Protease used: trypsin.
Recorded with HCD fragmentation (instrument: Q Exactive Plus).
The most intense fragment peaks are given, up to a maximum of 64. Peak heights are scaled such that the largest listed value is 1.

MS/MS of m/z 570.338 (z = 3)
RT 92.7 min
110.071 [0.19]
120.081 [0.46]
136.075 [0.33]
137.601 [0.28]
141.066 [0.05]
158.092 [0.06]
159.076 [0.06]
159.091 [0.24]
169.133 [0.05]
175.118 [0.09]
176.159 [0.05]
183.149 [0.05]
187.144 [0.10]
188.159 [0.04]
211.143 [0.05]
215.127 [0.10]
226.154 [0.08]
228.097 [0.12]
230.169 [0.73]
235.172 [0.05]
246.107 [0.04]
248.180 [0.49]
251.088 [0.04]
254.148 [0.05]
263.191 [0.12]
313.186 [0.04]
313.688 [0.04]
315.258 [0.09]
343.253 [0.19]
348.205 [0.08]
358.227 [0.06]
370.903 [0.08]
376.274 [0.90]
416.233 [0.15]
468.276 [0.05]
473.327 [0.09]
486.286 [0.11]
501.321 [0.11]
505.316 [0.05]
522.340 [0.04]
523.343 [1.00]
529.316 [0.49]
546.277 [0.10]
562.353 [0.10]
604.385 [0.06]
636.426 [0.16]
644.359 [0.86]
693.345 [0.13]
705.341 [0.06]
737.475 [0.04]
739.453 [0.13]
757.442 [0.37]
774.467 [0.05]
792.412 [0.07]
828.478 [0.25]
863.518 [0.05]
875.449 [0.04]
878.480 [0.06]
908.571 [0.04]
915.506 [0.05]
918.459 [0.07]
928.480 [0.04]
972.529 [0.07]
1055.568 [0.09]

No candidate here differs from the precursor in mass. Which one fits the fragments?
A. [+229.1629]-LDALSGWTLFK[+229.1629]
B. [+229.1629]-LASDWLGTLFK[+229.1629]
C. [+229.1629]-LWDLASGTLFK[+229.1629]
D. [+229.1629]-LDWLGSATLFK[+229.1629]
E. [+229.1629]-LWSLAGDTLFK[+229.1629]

Answer: C

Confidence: confident, 99%
Identified fragments:
y2 523.343
y1 376.274
b3 644.359
whole tag 230.169
F immonium 120.081
b4 757.442
b5 828.478
W immonium 159.091
b1 343.253
y3 636.426
int. SGT-H2O 228.097
a1 315.258
b8-H2O 1055.568
b7 972.529
int. AS 159.076
y7-NH3++ 468.276
int. AS-H2O 141.066
b6 915.506
y6-H2O 863.518
int. SGT 246.107
y4 737.475